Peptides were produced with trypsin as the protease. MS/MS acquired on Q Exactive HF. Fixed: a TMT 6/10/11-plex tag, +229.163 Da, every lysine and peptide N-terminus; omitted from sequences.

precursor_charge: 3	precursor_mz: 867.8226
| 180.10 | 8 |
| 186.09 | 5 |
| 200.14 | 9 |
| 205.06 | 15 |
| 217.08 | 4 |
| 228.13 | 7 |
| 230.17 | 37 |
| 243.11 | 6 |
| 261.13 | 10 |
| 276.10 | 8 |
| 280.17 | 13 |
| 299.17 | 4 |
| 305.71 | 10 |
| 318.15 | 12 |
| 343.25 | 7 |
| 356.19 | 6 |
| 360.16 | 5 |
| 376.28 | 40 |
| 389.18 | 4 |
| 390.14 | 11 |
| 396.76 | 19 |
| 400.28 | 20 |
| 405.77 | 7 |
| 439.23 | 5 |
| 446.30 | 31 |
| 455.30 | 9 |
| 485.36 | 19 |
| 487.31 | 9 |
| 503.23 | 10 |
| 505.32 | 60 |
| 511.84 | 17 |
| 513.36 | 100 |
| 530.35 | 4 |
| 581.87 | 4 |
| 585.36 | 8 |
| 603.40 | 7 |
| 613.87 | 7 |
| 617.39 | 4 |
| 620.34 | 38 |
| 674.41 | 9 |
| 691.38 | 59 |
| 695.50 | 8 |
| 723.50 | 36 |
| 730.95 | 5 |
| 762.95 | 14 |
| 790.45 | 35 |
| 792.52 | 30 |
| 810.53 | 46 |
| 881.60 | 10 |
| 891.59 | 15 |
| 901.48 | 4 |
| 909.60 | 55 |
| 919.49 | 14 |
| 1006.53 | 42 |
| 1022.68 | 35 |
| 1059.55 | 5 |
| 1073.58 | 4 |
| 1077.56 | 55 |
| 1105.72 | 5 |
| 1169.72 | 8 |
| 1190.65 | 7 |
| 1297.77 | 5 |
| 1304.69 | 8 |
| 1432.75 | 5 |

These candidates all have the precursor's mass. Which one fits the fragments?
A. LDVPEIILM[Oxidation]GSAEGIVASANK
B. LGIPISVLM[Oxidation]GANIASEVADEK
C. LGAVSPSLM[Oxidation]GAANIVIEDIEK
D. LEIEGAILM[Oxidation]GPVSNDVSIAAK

B; LGIPISVLM[Oxidation]GANIASEVADEK.

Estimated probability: 99%
Fragment annotation: internal AN 186.09, internal NI-28 200.14, internal M[Oxidation]G 205.06, internal SE 217.08, internal NI 228.13, cleaved tag 230.17, internal GAN 243.11, internal LM[Oxidation] 261.13, internal M[Oxidation]GA 276.10, internal ANI 299.17, internal LM[Oxidation]G 318.15, b1 343.25, internal GANI 356.19, y1 376.28, internal LM[Oxidation]GA 389.18, internal M[Oxidation]GAN 390.14, b2 400.28, a3 485.36, y2-18 487.31, y2 505.32, b3 513.36, y3 620.34, y4 691.38, a5 695.50, b5 723.50, y5 790.45, b6-18 792.52, b6 810.53, a7 881.60, b7-18 891.59, y6-18 901.48, b7 909.60, y6 919.49, y7 1006.53, b8 1022.68, y8-18 1059.55, y8 1077.56, b9-64 1105.72, b9 1169.72, y9 1190.65, b11 1297.77, y10 1304.69, y12 1432.75